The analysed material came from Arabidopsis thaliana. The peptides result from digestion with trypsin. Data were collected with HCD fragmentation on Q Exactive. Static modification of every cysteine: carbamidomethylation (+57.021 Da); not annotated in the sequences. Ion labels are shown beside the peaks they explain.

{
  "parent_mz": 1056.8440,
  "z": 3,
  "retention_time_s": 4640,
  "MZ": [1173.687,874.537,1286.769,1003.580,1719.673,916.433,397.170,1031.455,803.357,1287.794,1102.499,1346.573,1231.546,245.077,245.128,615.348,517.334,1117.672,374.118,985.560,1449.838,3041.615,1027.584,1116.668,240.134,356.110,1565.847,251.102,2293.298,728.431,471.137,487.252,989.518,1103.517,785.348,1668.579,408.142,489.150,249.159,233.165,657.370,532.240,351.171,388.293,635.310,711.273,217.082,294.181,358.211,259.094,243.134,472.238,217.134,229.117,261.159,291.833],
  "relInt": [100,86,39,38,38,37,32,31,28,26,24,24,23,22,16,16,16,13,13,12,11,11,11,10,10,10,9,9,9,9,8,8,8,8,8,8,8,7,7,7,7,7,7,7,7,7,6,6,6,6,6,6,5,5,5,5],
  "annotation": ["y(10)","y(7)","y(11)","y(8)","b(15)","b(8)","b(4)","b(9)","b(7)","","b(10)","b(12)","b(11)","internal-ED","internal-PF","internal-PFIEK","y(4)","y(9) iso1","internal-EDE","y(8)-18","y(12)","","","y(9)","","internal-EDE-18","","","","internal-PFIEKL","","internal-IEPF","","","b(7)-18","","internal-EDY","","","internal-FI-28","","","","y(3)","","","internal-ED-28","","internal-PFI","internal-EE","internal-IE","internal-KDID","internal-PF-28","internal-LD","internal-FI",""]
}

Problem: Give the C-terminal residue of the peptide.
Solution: K (lysine).

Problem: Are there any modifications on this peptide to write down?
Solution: Yes. To report: cyclisation to pyroglutamate on the N-terminus.

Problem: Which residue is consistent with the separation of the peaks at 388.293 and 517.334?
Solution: That is a gap of 129.041, so it matches glutamate (E) (residue mass 129.043).

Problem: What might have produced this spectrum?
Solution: [Gln->pyro-Glu]-QGLDYKDIDAEDEEDYLGIEPFIEKLK (prob. 99%)

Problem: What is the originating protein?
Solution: S5 DRBM domain-containing protein (At1g64880, A0A178WD24), residues 101 to 127 (shared; other genes: 2).

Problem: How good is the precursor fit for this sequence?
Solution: Computed m/z 1056.8431, giving +0.9 ppm error.

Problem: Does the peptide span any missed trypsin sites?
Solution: Missed cleavages: 2; C-terminal to K6 and K25.